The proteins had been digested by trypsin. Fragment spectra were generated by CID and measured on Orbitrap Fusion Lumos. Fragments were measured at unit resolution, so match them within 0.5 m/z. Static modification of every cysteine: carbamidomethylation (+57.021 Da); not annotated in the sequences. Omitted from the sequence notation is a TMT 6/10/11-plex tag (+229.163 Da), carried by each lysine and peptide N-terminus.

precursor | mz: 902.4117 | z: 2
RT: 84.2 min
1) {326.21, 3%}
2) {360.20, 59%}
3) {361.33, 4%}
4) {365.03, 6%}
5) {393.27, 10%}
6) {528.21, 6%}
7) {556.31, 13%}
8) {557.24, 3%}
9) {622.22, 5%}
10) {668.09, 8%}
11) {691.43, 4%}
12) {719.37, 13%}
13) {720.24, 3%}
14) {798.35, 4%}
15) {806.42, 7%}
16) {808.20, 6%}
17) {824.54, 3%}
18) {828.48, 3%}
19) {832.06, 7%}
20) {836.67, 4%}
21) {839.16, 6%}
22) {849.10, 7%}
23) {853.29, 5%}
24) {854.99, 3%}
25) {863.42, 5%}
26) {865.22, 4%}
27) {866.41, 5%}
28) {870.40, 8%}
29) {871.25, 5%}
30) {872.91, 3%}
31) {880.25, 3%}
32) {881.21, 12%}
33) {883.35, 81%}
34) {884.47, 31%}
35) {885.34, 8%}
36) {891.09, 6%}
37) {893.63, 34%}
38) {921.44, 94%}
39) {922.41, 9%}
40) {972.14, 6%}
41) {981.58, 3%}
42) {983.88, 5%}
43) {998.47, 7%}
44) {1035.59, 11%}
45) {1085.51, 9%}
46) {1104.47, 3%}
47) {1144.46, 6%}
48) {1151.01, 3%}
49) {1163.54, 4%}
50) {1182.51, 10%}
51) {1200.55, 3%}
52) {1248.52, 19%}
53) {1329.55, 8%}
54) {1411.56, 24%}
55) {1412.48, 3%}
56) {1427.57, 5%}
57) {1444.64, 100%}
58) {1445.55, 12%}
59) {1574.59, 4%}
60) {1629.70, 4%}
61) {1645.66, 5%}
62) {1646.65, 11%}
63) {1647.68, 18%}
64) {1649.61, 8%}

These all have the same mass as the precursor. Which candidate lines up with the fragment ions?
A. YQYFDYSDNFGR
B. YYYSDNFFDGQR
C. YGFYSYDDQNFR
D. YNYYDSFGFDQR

B, namely YYYSDNFFDGQR. b and y ions matched to peaks: 3 for A, 17 for B, 3 for C and 6 for D.

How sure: 99%
Peak identities: 360.20 is y3; 361.33 is y3 M+1; 393.27 is b1; 556.31 is b2; 557.24 is b2 M+1; 622.22 is y5; 691.43 is a3; 719.37 is b3; 720.24 is b3 M+1; 806.42 is b4; 866.41 is y7-NH3; 883.35 is y7; 884.47 is y7 M+1; 893.63 is prec-H2O^2; 921.44 is b5; 922.41 is b5 M+1; 998.47 is y8; 1035.59 is b6; 1085.51 is y9; 1182.51 is b7; 1248.52 is y10; 1329.55 is b8; 1411.56 is y11; 1412.48 is y11 M+1; 1427.57 is b9-NH3; 1444.64 is b9; 1445.55 is b9 M+1; 1629.70 is b11